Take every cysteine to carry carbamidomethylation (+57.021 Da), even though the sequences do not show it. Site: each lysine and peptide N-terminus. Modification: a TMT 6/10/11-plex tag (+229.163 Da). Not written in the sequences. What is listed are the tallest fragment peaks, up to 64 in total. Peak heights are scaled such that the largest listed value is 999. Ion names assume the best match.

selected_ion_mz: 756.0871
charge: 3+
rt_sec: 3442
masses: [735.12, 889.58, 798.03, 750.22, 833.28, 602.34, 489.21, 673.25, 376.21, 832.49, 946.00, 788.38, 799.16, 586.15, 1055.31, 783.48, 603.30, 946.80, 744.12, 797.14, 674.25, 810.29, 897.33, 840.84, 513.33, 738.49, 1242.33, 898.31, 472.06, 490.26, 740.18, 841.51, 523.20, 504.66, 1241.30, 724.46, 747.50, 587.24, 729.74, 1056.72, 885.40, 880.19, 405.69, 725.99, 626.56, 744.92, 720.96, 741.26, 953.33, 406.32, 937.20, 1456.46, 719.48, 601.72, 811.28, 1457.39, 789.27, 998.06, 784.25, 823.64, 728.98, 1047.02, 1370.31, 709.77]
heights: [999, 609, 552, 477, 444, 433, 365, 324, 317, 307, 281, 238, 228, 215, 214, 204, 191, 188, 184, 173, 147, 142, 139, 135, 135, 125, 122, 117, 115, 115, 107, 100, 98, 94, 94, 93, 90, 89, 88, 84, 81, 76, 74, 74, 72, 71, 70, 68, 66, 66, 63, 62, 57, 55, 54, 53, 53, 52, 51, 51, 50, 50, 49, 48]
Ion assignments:
y1 +K 376.21
y2 +L 489.21
y3 +L 602.34
y4 +A 673.25
y5 +H 810.29
y5^2 405.69
y6 +S 897.33
y7^2 +Q 513.33
y11^2 735.12
y13^2 +PN(deam) 840.84
b2 +IE 472.06
b3 +N 586.15
b5 +PN(deam) 798.03
b6 +S 885.40
b9 +LQD 1241.30
b11 +QS 1456.46
b11^2 728.98
b12^2 +H 797.14
b13^2 +A 833.28
b14^2 +L 889.58
b15^2 +L 946.00
y12-H2O^2 783.48
y15-H2O^2 953.33
b12-H2O^2 788.38
b13-H2O^2 823.64
prec-H2O^3 750.22
y2 isotope 490.26
b3 isotope 587.24
y3 isotope 603.30
y4 isotope 674.25
b5 isotope 799.16
y5 isotope 811.28
b11 isotope 1457.39
Leading candidate: IENPN(deam)SLQDQSHALLK
Confidence in the match: very likely
Other possibilities: IEN(deam)PNSLQDQSHALLK [long shot]
Too few site-determining ions to place the modification firmly.
Calculated monoisotopic mass: 2265.2371 Da; Error: +1.1 ppm; Intensity explained: 72%; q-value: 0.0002; Protein: Ankyrin-2 (Ank2, Q8C8R3); Residues: 3556-3571; Protein's organism: Mus musculus; Order not shown by the fragments: I1-E2, P4-N5, L7-D9

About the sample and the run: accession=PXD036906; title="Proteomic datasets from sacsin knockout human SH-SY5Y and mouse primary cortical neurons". Biological source: Mus musculus. Digestion protease: trypsin. Precursors were fragmented using CID. MS2 resolution: low (0.5 m/z tolerance).